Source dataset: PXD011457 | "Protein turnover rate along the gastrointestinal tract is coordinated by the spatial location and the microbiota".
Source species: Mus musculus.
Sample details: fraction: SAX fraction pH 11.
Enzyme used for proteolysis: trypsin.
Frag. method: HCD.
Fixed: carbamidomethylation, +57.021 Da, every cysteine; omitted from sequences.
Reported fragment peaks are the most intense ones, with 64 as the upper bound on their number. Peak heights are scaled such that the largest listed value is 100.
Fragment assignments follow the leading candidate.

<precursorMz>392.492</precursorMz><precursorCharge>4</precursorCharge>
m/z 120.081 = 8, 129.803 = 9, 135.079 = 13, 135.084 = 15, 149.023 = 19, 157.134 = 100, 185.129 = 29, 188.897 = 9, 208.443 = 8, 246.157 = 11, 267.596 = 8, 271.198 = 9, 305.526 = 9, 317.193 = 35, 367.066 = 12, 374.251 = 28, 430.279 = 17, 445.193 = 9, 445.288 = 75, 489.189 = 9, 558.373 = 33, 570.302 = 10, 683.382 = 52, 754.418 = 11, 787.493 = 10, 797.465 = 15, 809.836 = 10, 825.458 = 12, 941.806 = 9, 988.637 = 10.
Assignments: y(3) +ARK (374.251), y(4) +A (445.288), y(5) +L (558.373), b(2) +AL (185.129), y(8)-H2O (797.465), a(2) (157.134)
Best hit: ALLNRAIDAALAARK
How sure: 90%
Formula: C68H123N23O19 | Intensity explained: 46% | Backbone bonds with an ion: 4 of 14 | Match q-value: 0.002 | Taxon: Mus musculus | Residues whose order the peaks leave open: A1-L2, L3-A10, A13-K15